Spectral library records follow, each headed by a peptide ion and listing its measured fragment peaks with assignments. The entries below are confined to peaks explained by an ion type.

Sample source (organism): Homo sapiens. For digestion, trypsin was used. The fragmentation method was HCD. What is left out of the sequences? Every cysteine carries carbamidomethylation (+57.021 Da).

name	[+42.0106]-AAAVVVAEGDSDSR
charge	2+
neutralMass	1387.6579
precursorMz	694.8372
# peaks
(185.09 36) <b2>|(199.14 3) <internal VV>|(228.13 9) <a3>|(256.13 96) <b3>|(262.15 27) <y2>|(355.20 100) <b4>
(454.27 78) <b5>|(464.21 16) <y4>|(553.33 35) <b6>|(579.24 10) <y5>|(624.37 14) <b7>|(636.26 47) <y6>
(765.30 24) <y7>|(836.35 35) <y8>|(935.41 20) <y9>|(1034.48 20) <y10>
Match confidence: confident

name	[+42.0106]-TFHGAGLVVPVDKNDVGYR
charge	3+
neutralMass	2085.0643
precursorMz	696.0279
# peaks
(110.07 19) <imm H>|(120.08 7) <imm F>|(136.08 3) <imm Y>|(169.13 42) <internal VP-28>|(171.15 28) <internal VV-28>|(175.12 17) <y1>
(197.13 20) <internal VP>|(199.14 8) <internal VV>|(244.13 3) <internal DK>|(312.16 25) <internal PVD>|(395.20 24) <y3>|(400.19 9) <a3>
(426.22 3) <y7^2>|(428.19 14) <b3>|(440.25 3) <internal PVDK>|(483.74 12) <y8^2>|(485.22 9) <b4>|(494.27 64) <y4>
(556.26 9) <b5>|(573.28 3) <y10-17^2>|(581.80 86) <y10^2>|(599.32 28) <y17^3>|(609.30 19) <y5>|(613.27 28) <b6>
(631.33 11) <y11^2>|(669.32 10) <internal PVDKND>|(690.03 9) <p-18^3>|(690.35 8) <p-17^3>|(698.36 13) <a7>|(723.34 49) <y6>
(726.35 68) <b7>|(797.43 9) <a8>|(825.42 83) <b8>|(851.43 19) <y7>|(898.48 5) <y17^2>|(924.49 44) <b9>
(966.46 42) <y8>|(1065.53 14) <y9>|(1145.57 5) <y10-17>|(1162.58 100) <y10>|(1261.66 11) <y11>
Match confidence: confident